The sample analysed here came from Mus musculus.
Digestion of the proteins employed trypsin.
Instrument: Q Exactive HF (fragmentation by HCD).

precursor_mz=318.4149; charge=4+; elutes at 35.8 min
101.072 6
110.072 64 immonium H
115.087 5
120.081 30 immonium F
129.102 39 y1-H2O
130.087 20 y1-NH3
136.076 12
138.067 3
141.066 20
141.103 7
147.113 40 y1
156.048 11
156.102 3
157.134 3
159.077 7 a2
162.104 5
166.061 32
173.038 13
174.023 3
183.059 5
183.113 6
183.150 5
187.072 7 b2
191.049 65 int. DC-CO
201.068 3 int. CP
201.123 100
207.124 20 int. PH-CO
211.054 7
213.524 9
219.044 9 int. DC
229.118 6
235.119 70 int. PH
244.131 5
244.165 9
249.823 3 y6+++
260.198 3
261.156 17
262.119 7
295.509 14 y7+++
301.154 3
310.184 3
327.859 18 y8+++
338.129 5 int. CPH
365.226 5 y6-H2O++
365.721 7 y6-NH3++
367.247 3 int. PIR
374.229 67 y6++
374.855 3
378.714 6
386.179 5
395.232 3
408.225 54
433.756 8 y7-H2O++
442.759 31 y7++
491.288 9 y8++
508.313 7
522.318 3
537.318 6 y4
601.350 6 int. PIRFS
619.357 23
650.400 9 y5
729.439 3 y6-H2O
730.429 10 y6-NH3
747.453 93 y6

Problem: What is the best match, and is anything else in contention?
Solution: ADCPHPIRFSK
Certainty: almost certain, 99%

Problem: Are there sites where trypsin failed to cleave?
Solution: 1, located after R8.